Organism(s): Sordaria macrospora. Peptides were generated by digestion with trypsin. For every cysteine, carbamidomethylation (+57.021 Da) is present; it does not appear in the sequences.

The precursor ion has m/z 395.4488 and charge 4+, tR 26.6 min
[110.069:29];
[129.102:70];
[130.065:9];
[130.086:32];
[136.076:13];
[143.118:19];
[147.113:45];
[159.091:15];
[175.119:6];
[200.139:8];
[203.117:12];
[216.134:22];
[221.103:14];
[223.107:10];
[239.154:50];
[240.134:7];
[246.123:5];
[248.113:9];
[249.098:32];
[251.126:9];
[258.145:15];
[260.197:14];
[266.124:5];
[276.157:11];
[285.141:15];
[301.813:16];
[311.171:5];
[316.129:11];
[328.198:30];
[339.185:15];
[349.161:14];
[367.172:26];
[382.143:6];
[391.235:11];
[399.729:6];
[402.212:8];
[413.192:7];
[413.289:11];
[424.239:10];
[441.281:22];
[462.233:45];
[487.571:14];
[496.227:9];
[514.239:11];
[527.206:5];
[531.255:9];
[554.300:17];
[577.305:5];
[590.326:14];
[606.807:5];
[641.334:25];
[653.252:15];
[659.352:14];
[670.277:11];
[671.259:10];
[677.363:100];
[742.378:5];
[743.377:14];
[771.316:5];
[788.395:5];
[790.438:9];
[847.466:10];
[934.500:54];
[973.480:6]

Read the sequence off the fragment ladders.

The precursor at m/z 395.4488, charge 4+, has a neutral mass of 1577.766 Da.

y series, C-terminal residue first, counted from water plus a proton (19.018):
y1 147.113: +128.095 = K
y2 276.157: +129.044 = E
y3 462.233: +186.076 = W
y4 590.326: +128.093 = K
y5 677.363: +87.037 = S
y6 790.438: +113.075 = L/I
y7 847.466: +57.028 = G
y8 934.500: +87.034 = S
Last y ion to whole peptide (MH+): 644.27 = residues left unassigned

b series read N-terminus first; origin at a proton (1.007):
b? 367.172: +366.165 = residues left unassigned
b? 514.239: +147.067 = F

Joining the ladders at b 514.239 and y 934.500: 131.04 = M

Result: (366.165 Da)FMSGLSKWEK, incomplete where a mass is shown. L = Leu or Ile.

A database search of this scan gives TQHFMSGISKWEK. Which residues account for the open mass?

366.165 = TQH (calculated 366.165)
The peptide's calculated mass is 1577.766 Da.

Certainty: 0.99
Peak assignments:
110.07,imm. H
129.10,y1-H2O+
130.09,y1-NH3+
147.11,y1+
159.09,imm. W
216.13,int(SK)
223.11,y3-NH3++
258.15,y2-H2O+
266.12,int(QH)
276.16,y2+
316.13,int(WE)
339.19,y5++
349.16,b3-H2O+
367.17,b3+
402.21,int(SKW)
413.19,int(QHF)
424.24,y7++
462.23,y3+
496.23,b4-H2O+
514.24,b4+
531.26,int(SKWE)
590.33,y4+
606.81,y10++
659.35,y5-H2O+
677.36,y5+
771.32,b7-H2O+
790.44,y6+
847.47,y7+
934.50,y8+
Likely also present: KAGAITSYMIK, 3+, precursor 394.89. Ions: b2+ 200.14, y2+ 260.20, b4+ 328.20, y3+ 391.24, b5+ 441.28, y4+ 554.30, y5+ 641.33, y6+ 742.38